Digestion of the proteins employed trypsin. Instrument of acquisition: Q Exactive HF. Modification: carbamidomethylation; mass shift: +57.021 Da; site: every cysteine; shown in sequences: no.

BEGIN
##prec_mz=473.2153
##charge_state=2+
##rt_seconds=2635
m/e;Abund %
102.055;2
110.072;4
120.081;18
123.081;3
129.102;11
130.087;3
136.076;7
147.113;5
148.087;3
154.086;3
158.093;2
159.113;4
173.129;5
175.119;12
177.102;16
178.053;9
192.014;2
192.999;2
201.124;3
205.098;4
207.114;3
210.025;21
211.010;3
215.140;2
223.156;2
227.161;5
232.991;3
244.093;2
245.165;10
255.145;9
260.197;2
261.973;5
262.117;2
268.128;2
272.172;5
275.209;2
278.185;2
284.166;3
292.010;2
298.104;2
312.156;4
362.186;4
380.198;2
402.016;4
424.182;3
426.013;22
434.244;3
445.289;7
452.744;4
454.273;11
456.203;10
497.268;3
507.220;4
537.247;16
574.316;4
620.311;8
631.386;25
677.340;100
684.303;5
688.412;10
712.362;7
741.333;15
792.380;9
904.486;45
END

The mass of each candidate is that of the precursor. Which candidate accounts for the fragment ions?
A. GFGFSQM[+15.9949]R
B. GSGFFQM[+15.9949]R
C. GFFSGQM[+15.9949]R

(A)

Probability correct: 0.95
Interpreted peaks: 175.119 (y1 +R); 537.247 (y4 +SQM[+15.9949]); 684.303 (y5 +F); 741.333 (y6 +G); 205.098 (b2 +GF); 262.117 (b3 +G); 158.093 (y1-NH3); 620.311 (y5-CH4SO); 677.340 (y6-CH4SO); 177.102 (a2); 120.081 (imm. F)